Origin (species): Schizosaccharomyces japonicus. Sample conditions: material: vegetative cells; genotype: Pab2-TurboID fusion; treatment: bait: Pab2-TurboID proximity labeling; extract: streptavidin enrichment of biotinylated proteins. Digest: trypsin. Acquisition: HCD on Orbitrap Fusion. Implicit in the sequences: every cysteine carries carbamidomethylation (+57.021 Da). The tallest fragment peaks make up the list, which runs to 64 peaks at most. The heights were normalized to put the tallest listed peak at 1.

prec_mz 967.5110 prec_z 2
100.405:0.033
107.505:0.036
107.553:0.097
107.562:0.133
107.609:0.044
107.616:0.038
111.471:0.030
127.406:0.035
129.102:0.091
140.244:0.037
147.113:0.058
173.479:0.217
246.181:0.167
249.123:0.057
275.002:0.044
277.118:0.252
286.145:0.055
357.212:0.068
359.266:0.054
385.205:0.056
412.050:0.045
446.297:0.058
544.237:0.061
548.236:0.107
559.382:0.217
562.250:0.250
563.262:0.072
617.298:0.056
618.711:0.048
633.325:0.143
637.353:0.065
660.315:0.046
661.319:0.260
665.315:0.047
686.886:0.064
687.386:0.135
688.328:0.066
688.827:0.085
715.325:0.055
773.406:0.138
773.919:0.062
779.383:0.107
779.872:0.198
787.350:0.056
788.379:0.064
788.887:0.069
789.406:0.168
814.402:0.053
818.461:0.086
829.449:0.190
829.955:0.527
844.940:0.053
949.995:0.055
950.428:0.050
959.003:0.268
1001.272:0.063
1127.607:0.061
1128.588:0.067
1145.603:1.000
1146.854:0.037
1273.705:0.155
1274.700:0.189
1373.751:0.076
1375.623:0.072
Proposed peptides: {"FEIGDVKPTESGDLSIVK": 0.99}
Elemental formula: C86H140N20O30
Precursor mass error: +1.6 ppm
Explained intensity: 61%
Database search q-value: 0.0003
Protein's organism: Schizosaccharomyces japonicus
Neutral mass: 1933.007 Da
What each peak is: 129.102 = y1-18; 147.113 = y1; 246.181 = y2; 249.123 = a2; 277.118 = b2; 359.266 = y3; 385.205 = int. IGDV; 446.297 = y4; 544.237 = b5-18; 559.382 = y5; 562.250 = b5; 633.325 = a6; 637.353 = y12^2; 661.319 = b6; 686.886 = y13^2; 688.328 = b13^2; 688.827 = b13^2 iso1; 779.872 = b15-17^2; 788.379 = b15^2; 788.887 = b15^2 iso1; 789.406 = b7; 818.461 = y8; 829.449 = y16^2; 959.003 = precursor-17^2; 1128.588 = y11-17; 1145.603 = y11; 1273.705 = y12; 1274.700 = y12 iso1